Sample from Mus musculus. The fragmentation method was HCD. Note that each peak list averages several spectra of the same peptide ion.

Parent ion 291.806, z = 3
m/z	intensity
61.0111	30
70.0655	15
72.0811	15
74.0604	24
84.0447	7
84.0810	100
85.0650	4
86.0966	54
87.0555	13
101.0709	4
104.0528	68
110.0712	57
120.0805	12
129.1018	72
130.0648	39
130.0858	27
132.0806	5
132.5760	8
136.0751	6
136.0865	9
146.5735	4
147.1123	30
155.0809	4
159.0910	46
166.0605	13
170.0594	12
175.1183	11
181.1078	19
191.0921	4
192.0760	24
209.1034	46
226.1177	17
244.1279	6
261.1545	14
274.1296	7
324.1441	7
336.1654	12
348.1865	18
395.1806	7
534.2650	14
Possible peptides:
1. MAHWSNK, 0.99
PTMs: none
Share of listed intensity explained: 57%
Fragment matches:
61.0111	30	unassigned
70.0655	15	unassigned
72.0811	15	unassigned
74.0604	24	y1²⁺
84.0447	7	unassigned
84.0810	100	imm. K-NH3
85.0650	4	unassigned
86.0966	54	unassigned
87.0555	13	imm. N
101.0709	4	unassigned
104.0528	68	imm. M
110.0712	57	imm. H
120.0805	12	unassigned
129.1018	72	y1-H2O
130.0648	39	unassigned
130.0858	27	y1-NH3
132.0806	5	unassigned
132.5760	8	unassigned
136.0751	6	unassigned
136.0865	9	unassigned
146.5735	4	unassigned
147.1123	30	y1
155.0809	4	unassigned
159.0910	46	imm. W
166.0605	13	unassigned
170.0594	12	unassigned
175.1183	11	unassigned
181.1078	19	unassigned
191.0921	4	unassigned
192.0760	24	unassigned
209.1034	46	unassigned
226.1177	17	unassigned
244.1279	6	y2-NH3
261.1545	14	y2
274.1296	7	unassigned
324.1441	7	unassigned
336.1654	12	y5²⁺
348.1865	18	y3
395.1806	7	int(AHW)
534.2650	14	y4